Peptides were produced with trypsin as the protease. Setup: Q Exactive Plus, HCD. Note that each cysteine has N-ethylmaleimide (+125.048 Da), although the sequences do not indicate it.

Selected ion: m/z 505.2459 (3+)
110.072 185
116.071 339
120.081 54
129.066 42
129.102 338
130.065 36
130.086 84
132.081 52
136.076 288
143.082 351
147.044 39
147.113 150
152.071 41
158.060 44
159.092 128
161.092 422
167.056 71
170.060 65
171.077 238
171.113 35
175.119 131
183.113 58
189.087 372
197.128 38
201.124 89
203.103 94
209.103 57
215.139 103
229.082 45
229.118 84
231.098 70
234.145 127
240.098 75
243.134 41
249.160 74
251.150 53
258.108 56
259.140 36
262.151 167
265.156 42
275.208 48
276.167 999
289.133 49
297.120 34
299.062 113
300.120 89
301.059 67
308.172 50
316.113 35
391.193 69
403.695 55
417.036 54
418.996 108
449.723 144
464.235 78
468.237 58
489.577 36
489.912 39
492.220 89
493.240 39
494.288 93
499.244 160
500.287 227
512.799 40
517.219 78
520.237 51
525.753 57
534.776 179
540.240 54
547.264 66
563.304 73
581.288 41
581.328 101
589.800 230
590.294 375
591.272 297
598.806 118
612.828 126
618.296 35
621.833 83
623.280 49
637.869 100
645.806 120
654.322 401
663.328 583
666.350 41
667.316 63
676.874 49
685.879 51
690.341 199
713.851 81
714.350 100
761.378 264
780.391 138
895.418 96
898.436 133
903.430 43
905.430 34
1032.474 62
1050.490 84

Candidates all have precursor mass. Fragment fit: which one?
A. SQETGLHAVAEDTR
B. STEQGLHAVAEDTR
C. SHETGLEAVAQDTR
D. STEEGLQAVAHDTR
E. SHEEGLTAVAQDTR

Result: B, STEQGLHAVAEDTR. Match counts for b and y ions: 11 for A, 14 for B, 5 for C, 7 for D and 5 for E.

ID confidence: confident
Interpreted peaks:
- 110.07: imm. H
- 161.09: a2
- 171.08: b2-H2O
- 171.11: internal GL
- 175.12: y1
- 189.09: b2
- 203.10: internal TE-CO
- 209.10: internal HA
- 231.10: internal TE
- 240.10: internal EQ-H2O
- 251.15: internal LH
- 258.11: internal EQ
- 259.14: y2-NH3
- 276.17: y2
- 300.12: b3-H2O
- 308.17: internal GLH
- 316.11: internal AED
- 391.19: y3
- 403.70: b8-H2O^2
- 449.72: y8^2
- 499.24: prec-H2O^3
- 520.24: y4
- 534.78: y10^2
- 589.80: y11-H2O^2
- 590.29: y11-NH3^2
- 591.27: y5
- 598.81: y11^2
- 654.32: y12-H2O^2
- 663.33: y12^2
- 690.34: y6
- 713.85: y13^2
- 714.35: y13^2 13C
- 761.38: y7
- 898.44: y8